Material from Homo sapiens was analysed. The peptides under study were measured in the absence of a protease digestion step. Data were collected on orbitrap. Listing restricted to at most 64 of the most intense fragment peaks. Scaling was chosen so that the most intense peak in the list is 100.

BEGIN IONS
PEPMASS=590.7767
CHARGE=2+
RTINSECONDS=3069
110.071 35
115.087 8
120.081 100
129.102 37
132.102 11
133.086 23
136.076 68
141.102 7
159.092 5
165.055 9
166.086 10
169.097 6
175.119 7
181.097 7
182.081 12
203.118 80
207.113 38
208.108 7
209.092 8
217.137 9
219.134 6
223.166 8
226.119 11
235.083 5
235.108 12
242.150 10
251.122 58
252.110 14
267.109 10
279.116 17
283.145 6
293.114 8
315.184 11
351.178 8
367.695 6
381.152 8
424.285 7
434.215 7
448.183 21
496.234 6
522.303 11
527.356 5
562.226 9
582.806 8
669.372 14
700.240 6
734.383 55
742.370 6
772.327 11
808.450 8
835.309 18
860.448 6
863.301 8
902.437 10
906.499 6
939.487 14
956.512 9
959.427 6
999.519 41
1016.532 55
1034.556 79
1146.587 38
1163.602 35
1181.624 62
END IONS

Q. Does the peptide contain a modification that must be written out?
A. None to report.

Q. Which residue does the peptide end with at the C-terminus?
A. Tyrosine, symbol Y.

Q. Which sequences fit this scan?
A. FMIQVNHEY
P(correct): 98%

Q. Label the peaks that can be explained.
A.
immonium H	110.071
immonium F	120.081
immonium Y	136.076
y1	182.081
a2	251.122
b2	279.116
y2-18	293.114
internal VNH	351.178
internal NHE	381.152
y3	448.183
y4	562.226
y6-17	772.327
y7	902.437

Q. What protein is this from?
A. Gamma-tubulin complex component 6 (TUBGCP6, Q96RT7), residues 552 to 560.